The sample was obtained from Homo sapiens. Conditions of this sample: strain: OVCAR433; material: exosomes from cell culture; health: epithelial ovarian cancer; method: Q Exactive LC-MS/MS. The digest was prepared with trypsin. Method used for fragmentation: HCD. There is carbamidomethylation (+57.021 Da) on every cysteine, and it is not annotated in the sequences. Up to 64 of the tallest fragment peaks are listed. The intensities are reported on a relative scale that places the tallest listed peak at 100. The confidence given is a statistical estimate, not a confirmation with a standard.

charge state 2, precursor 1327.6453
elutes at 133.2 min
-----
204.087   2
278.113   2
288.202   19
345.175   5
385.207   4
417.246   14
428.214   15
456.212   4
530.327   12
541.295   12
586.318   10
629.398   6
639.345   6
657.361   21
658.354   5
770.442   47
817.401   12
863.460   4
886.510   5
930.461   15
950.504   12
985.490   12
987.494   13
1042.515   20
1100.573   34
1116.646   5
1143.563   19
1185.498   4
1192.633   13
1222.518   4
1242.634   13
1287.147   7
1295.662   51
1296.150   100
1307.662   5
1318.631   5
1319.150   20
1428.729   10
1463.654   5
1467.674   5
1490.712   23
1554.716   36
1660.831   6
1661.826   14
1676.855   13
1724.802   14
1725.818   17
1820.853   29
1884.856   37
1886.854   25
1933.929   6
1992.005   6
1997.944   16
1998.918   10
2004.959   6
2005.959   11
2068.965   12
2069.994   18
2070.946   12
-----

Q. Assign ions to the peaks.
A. 288.202 y(2) +LR, 417.246 y(3) +E, 530.327 y(4) +L, 629.398 y(5) +V, 863.460 y(7) +SM(ox), 950.504 y(8) +S, 1192.633 y(10) +EL, 1307.662 y(11) +D, 1467.674 y(12) +C, 1554.716 y(13) +S, 1724.802 y(15) +GI, 1884.856 y(16) +C, 1997.944 y(17) +I, 2068.965 y(18) +A, 345.175 b(3) +TKD, 586.318 b(5) +LQ, 657.361 b(6) +A, 770.442 b(7) +I, 930.461 b(8) +C, 987.494 b(9) +G, 1100.573 b(10) +I, 1490.712 y(13)-CH4SO, 1660.831 y(15)-CH4SO, 1820.853 y(16)-CH4SO, 1933.929 y(17)-CH4SO, 639.345 b(6)-H2O, 1318.631 p-H2O^2, 1319.150 p-NH3^2, 428.214 int DLQA, 1725.818 y(15) isotope

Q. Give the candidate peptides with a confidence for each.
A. TKDLQAICGISCDELSSM(ox)VLELR (prob. 99%)

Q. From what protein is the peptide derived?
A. Thrombospondin-1 (THBS1, P07996), residues 263 to 285.